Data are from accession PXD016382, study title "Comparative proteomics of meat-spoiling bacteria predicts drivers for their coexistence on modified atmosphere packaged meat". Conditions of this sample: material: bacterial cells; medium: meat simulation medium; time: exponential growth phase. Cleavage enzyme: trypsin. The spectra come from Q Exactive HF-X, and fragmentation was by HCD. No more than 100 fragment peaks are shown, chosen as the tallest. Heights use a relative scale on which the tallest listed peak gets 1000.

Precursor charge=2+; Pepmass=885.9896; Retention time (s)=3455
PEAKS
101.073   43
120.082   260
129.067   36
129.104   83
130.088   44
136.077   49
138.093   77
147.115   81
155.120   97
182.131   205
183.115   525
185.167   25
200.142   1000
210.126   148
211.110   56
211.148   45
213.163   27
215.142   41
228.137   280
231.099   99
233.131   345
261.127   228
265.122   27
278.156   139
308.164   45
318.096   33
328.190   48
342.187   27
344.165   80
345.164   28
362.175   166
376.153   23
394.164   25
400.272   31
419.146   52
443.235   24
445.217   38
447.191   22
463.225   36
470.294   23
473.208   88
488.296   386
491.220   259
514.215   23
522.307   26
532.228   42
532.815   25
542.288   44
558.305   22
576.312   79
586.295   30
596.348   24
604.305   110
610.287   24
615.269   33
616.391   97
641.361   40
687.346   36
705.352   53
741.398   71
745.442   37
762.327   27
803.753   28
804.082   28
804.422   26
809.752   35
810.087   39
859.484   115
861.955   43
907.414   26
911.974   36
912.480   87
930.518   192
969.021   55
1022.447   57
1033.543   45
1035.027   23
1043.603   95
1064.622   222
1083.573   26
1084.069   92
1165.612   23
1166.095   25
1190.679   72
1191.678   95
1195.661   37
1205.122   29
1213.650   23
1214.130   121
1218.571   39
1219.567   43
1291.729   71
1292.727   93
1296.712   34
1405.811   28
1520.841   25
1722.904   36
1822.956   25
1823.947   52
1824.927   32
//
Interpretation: VLDFTMPLLPEDKPR
P(correct): 90%
PTMs: none
Calculated mass: 1769.9386 Da
Precursor mass error: +14.7 ppm
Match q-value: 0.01
Precursor neutral mass: 1769.965 Da
Residues the ladder does not order: V1-L2, P7-L9, P10-D12, K13-R15
Fragment ions: 120.082 [immonium F] | 185.167 [a2] | 213.163 [b2] | 328.190 [b3] | 400.272 [y3] | 532.815 [y9++] | 576.312 [b5] | 741.398 [y6] | 1064.622 [y9] | 1195.661 [y10] | 1296.712 [y11]